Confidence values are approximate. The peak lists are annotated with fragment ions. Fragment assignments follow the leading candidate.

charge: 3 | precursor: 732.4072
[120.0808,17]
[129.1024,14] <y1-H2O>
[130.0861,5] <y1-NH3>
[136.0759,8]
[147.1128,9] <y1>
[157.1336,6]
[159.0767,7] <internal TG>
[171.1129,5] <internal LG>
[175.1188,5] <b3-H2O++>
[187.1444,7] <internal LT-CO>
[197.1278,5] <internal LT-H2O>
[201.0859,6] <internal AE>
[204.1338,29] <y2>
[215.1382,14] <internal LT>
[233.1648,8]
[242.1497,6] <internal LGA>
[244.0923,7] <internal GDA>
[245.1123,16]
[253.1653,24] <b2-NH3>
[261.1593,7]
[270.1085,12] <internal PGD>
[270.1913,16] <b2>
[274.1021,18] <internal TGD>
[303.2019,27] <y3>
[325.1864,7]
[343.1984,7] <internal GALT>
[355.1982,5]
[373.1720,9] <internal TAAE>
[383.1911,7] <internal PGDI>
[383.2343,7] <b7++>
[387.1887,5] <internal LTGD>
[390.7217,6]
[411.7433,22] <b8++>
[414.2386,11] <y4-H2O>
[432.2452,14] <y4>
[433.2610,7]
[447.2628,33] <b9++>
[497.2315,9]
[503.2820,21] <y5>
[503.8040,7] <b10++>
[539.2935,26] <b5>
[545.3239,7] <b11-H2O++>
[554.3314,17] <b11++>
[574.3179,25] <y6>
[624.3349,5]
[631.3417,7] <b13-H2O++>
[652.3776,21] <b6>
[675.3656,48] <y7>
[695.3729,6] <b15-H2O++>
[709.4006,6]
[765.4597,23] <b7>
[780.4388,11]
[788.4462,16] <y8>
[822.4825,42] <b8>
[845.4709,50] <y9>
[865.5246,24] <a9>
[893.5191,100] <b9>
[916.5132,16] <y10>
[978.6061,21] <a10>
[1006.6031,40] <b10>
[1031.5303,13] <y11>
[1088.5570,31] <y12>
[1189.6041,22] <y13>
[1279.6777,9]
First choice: IRPGDILGALTGDAGLTAAEVGK
Match confidence: 99%
PTMs: none; Molecular formula: C95H163N27O32; Calculated monoisotopic mass: 2194.1957 Da; Precursor mass error: +1.8 ppm; Bond coverage: 19 of 22; Neutral mass: 2194.200 Da; Residues the ladder does not order: I1-R2, P3-D5

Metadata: Protein cleavage by trypsin. The instrument in this experiment was Q Exactive; ions were fragmented by HCD.